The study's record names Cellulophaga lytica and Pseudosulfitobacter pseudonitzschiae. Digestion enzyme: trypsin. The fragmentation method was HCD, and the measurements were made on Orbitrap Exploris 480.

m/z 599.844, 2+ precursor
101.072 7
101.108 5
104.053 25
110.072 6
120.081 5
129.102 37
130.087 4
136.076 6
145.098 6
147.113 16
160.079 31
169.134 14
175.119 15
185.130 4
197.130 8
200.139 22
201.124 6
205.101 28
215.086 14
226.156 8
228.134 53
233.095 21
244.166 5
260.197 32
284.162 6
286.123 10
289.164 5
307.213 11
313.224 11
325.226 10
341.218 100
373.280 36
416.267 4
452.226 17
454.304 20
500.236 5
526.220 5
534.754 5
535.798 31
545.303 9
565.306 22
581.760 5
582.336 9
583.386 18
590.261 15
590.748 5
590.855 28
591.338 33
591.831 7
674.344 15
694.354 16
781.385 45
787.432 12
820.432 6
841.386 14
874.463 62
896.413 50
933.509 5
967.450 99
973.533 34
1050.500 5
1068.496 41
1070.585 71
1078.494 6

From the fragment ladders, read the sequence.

The precursor at m/z 599.844 with charge 2+ has a neutral mass of 1197.673 Da.

The y series goes from the C-terminus, and its starting value is water plus a proton (19.018):
y1 175.119: +156.101 = R
y 416.267: +241.148 = a mass that would fit L/I + Q
y 545.303: +129.036 = E
y 674.344: +129.041 = E
y 787.432: +113.088 = L/I
y 874.463: +87.031 = S
y 973.533: +99.070 = V
y 1070.585: +97.052 = P
What remains between the final y ion and the whole peptide (MH+)? 128.10 = K

With a proton (1.007) as the starting point, the b ladder from the N-terminus reads:
b2 226.156: +225.149 = a mass that would fit K + P
b3 325.226: +99.070 = V

From these steps alone: KPVSLEE[gap 241.148]R. Each L may be isoleucine.

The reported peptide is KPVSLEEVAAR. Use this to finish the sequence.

241.148 Da is VAA, whose residues add up to 241.143.
The peptide's calculated mass is 1197.672 Da.

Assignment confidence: 99%
Assigned peaks: 175.119 y1, 416.267 y4, 545.303 y5, 674.344 y6, 787.432 y7, 874.463 y8, 973.533 y9, 1070.585 y10, 535.798 y10 2+, 226.156 b2, 325.226 b3, 307.213 b3-H2O, 101.108 a1, 591.338 prec-NH3 2+, 284.162 internal-PVS
Looks chimeric with: MTADSELYNR (2+), giving 233.095 b2, 289.164 y2, 452.226 y3, 565.306 y4, 694.354 y5, 781.385 y6, 896.413 y7, 967.450 y8, 1068.496 y9